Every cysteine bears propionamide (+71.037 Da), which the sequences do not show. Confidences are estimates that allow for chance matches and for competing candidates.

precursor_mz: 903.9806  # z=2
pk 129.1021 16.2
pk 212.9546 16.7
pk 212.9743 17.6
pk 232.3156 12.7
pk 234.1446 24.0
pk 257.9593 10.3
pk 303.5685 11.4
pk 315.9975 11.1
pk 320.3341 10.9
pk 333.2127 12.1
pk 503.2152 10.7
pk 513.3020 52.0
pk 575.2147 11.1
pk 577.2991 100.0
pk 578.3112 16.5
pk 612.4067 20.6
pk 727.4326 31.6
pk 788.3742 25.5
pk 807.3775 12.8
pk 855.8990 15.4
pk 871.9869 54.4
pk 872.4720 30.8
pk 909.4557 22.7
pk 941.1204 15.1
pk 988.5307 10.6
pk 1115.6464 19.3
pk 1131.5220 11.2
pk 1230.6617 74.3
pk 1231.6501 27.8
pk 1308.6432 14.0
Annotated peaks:
234.1446,y2
333.2127,y3
577.2991,y5
1308.6432,y12
612.4067,b6
727.4326,b7
1230.6617,b12
129.1021,y1-18
513.3020,y5-64
788.3742,y7-17
First choice: KGSLLIDSSTIDPM[Oxidation]VSK, probability 0.90
Modifications: oxidation on M14
Calculated monoisotopic mass: 1805.9445 Da
Precursor mass error: +1.2 ppm
Bond coverage: 6 of 16
Protein match: 3-hydroxyisobutyrate dehydrogenase, mitochondrial (HIBADH, Q2HJD7)
Protein positions: 125-141
Taxon: Bos taurus
Neutral mass: 1805.947 Da
Residues the ladder does not order: K1-L5, S8-D12, P13-M14, S16-K17

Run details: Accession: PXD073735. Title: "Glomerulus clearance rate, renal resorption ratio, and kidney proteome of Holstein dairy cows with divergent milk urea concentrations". The sample is from Bos taurus. Experimental condition: strain: German Holstein; material: kidney cortex and medulla; medium: total mixed ration, 15% crude protein. The enzyme used for digestion was trypsin. Spectra were acquired on Q Exactive HF.